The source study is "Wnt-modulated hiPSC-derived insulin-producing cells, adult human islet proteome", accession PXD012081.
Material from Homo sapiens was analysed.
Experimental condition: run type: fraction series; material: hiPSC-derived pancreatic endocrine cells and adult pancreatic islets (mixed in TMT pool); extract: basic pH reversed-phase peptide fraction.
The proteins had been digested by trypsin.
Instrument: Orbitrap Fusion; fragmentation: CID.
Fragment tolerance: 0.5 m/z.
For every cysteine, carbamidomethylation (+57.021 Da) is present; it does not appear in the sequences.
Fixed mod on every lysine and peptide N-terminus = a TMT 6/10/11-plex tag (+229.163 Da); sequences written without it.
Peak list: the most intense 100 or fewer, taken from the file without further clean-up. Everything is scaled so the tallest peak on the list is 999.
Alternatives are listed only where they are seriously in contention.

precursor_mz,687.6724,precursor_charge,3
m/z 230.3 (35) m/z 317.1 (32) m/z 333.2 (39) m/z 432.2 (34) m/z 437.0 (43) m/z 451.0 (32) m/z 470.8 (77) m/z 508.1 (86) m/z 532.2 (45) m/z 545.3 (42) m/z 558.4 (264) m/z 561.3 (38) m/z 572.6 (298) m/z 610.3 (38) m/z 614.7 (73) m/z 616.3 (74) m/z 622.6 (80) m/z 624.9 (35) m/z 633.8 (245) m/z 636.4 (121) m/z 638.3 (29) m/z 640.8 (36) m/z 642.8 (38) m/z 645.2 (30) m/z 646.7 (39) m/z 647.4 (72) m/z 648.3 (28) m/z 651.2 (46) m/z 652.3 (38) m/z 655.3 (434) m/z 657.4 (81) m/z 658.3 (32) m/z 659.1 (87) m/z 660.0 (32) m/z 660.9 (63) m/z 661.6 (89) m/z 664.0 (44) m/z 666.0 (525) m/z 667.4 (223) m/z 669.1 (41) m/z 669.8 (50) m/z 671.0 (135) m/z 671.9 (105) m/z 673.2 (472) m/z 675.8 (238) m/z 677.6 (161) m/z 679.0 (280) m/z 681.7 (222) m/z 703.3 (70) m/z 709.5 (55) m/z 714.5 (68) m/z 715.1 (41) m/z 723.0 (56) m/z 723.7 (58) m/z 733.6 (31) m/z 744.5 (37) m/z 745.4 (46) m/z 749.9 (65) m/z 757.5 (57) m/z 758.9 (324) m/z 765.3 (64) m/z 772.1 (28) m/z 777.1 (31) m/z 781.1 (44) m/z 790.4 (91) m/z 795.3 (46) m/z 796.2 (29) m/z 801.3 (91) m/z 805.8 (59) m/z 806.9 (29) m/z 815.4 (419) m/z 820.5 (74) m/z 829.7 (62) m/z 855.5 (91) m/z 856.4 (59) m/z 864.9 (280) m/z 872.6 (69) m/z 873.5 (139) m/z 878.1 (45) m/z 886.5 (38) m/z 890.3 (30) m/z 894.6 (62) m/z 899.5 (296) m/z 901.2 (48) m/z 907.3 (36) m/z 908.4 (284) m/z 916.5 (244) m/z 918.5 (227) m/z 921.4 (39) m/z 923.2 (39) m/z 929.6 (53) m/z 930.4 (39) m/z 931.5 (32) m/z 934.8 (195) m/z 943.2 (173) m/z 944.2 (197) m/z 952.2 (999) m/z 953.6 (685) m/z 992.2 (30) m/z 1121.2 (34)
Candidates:
  SSQTSGTNEQSSAIVSAR with a sodium ion in place of a proton (+21.982 Da); the site is not settled (prob. 0.90)
Protein's organism: Homo sapiens
Observed mass: 2059.995 Da
Peak labels: 815.4 b14 2+, 758.9 b13 2+, 572.6 b9 2+, 899.5 b16-H2O 2+, 908.4 b16 2+, 864.9 b15 2+, 633.8 y12-H2O 2+, 918.5 y9, 681.7 parent-H2O 3+, 944.2 b17 2+, 934.8 b17-H2O 2+, 671.0 b11-H2O 2+, 636.4 b10 2+, 790.4 y8, 532.2 b3, 545.3 y5, 333.2 y3, 642.8 y12 2+, 432.2 y4, 317.1 b1